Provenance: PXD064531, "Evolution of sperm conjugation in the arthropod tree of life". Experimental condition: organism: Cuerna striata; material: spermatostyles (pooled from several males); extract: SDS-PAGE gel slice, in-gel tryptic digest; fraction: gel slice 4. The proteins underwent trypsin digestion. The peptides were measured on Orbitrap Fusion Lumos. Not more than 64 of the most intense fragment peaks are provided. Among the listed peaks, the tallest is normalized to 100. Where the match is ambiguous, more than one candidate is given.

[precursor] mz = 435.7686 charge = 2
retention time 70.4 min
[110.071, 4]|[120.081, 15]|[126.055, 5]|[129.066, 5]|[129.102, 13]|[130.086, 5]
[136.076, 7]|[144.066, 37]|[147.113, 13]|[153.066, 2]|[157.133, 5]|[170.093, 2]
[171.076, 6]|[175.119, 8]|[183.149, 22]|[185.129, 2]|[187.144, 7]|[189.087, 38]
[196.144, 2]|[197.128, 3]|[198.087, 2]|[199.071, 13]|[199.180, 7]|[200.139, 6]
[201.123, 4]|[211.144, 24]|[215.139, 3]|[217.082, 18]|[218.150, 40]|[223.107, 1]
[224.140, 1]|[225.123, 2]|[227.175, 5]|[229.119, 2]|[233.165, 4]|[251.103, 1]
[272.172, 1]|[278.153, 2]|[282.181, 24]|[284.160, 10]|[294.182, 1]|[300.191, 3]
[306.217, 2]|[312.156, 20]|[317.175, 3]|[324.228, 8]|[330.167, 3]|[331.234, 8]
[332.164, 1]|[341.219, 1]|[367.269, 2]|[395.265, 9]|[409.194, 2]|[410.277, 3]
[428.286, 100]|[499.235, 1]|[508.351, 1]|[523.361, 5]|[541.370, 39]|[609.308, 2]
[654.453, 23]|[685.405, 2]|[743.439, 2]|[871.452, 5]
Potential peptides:
#1 DTLLPIAK	0.99
Chemical formula: C40H71N9O12
Precursor error: +0.5 ppm
Explained intensity: 75%
Bonds covered: 6 of 7
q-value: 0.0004
Order not shown by the fragments: D1-T2
Assignments:
129.102: y1-18
130.086: y1-17
147.113: y1
157.133: internal IA-28
183.149: internal LP-28
185.129: internal IA
187.144: internal TL-28
189.087: a2
197.128: internal TL-18
199.071: b2-18
199.180: internal LL-28
200.139: y2-18
201.123: y2-17
211.144: internal LP
215.139: internal TL
217.082: b2
218.150: y2
227.175: internal LL
282.181: internal PIA
312.156: b3-18
324.228: internal LLP
330.167: b3
331.234: y3
395.265: internal LPIA
410.277: y4-18
428.286: y4
541.370: y5
654.453: y6